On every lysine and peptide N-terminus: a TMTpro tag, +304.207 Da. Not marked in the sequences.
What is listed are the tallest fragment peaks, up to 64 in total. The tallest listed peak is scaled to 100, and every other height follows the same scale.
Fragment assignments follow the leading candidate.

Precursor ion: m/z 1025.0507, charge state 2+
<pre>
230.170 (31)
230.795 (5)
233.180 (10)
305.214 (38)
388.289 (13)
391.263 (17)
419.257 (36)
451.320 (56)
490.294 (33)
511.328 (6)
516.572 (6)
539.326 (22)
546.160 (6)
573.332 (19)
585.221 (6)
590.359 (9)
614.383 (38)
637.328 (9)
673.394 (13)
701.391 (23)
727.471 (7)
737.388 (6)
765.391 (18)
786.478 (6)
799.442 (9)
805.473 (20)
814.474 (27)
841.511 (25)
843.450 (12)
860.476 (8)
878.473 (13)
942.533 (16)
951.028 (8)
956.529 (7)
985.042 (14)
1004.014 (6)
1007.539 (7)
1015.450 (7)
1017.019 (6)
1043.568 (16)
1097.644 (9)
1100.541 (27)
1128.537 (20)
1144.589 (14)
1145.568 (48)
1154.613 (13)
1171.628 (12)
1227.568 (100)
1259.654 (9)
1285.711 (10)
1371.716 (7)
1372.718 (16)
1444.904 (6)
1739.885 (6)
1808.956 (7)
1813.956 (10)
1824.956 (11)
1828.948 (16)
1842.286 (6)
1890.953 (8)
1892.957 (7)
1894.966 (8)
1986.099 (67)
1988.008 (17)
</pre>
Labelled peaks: {"cleaved tag": 305.214, "a1": 391.263, "b1": 419.257, "y1": 451.320, "b2": 490.294, "b3-CH4SO": 573.332, "y2": 614.383, "b3": 637.328, "b4-CH4SO": 701.391, "y3": 727.471, "b4": 765.391, "b5-CH4SO": 814.474, "y4": 841.511, "b5": 878.473, "b6-CH4SO": 942.533, "y5": 956.529, "y6": 1043.568, "b8-CH4SO": 1144.589, "y7": 1171.628, "b10-CH4SO": 1371.716}
Leading candidate: NAM[Oxidation]QIQSDNLYK
Conf.: very strong
PTMs: oxidation on M3
Calculated mass: 2048.0858 Da
Matched intensity: 40%
Backbone bonds with an ion: 11 of 11
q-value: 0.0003
From protein: Nebulin (Neb, A0A571BF58)
Position in protein: 1665-1676
Species: Mus musculus
Stretches of unproven order: none

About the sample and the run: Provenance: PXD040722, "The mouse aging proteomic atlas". Sampled organism(s): Mus musculus. The sample: strain: C57BL/6J; genotype: wild type; mixed in run: ages 6, 15, 24 and 30 months. Proteins were proteolysed with trypsin. Instrument = Orbitrap Fusion Lumos.